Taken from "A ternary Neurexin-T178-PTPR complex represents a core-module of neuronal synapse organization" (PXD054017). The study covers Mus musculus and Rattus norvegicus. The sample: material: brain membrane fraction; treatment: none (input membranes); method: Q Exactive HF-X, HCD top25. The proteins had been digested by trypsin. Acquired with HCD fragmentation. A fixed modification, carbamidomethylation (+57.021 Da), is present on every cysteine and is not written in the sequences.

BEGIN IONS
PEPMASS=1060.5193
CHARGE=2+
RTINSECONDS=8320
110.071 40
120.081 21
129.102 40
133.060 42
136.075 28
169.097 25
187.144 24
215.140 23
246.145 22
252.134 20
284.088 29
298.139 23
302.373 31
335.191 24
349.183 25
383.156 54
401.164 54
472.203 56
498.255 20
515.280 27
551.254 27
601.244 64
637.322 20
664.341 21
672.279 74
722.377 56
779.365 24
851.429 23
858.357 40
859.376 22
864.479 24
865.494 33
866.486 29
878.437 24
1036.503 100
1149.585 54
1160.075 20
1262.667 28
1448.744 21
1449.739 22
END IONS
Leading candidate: [+27.9949]-DASVAEAWLLGQEPYLSSR (85%)
Molecular formula: C94H142N24O32
Calculated monoisotopic mass: 2119.0222 Da
Precursor mass error: +0.9 ppm
Intensity explained: 54%
Backbone bonds with an ion: 10 of 18
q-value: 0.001
Neutral mass: 2119.024 Da
Peak labels: 136.08: immonium Y; 284.09: b(3)-H2O; 349.18: y(3); 383.16: b(4)-H2O; 401.16: b(4); 472.20: b(5); 601.24: b(6); 672.28: b(7); 722.38: y(6); 851.43: y(7); 858.36: b(8); 1036.50: y(9); 1149.59: y(10); 1262.67: y(11); 1448.74: y(12); 1449.74: y(12) M+1